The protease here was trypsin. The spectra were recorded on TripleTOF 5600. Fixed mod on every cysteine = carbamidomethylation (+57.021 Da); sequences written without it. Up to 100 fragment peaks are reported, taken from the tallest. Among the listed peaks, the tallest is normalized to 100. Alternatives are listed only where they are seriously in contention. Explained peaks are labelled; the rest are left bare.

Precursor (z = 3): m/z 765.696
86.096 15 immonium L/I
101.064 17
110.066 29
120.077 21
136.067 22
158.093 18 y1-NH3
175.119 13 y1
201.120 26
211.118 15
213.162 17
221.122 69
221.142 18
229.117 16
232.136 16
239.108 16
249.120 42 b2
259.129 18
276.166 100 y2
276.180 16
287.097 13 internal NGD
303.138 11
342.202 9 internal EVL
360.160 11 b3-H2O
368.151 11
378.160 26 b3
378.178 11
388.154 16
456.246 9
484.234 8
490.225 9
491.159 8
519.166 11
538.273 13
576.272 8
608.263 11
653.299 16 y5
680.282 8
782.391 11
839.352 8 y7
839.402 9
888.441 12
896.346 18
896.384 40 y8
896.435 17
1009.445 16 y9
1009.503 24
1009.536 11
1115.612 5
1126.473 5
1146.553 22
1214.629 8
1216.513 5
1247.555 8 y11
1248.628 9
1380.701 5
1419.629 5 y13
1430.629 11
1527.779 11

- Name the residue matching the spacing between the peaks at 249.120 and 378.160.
  The peaks are 129.040 apart, matching glutamate (E) with residue mass 129.043.

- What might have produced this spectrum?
  TFEVLATNGDTHLGGEDFDTR, high, 99%

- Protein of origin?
  Chaperone protein DnaK (dnaK, A6T4F4), residues 215 to 235.

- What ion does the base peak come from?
  Ion: y2. m/z: 276.166. Corresponds to the last 2 residues (TR), charge 1+.